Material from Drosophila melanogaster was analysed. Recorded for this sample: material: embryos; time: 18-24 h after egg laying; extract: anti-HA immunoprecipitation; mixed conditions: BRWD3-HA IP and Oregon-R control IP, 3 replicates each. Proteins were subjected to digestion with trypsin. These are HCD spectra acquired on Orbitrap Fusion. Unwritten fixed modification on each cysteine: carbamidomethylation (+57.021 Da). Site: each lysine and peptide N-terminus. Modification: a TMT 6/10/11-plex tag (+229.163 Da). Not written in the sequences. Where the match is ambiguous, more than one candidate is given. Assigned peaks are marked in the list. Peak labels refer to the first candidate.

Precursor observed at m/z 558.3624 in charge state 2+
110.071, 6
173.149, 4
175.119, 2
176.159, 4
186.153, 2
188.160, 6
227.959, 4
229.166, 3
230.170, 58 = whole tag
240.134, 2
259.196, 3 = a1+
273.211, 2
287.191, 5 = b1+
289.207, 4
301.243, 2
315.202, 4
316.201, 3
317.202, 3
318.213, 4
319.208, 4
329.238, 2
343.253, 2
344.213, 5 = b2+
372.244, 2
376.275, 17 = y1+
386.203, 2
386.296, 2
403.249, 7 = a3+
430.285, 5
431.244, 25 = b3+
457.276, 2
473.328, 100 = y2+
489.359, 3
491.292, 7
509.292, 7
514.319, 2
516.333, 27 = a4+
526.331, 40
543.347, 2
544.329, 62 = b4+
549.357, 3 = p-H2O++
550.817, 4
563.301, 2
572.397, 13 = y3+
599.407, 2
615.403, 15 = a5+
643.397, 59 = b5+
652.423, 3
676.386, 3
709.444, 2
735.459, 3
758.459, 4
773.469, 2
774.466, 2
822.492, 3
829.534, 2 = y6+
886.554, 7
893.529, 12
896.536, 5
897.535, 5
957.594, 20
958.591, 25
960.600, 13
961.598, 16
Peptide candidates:
  GGSIVPK (0.99)
Modified residues: only the fixed ones
Elemental formula: C45[13C]8H92N10[15N]2O13
Explained intensity: 60%
Backbone bonds with an ion: 6 of 6
Protein match: Glucosidase II subunit alpha (GCS2alpha, Q7KMM4)
Position in protein: 788-794
Protein's organism: Drosophila melanogaster
Measured neutral mass: 1114.710 Da
Residues the ladder does not order: none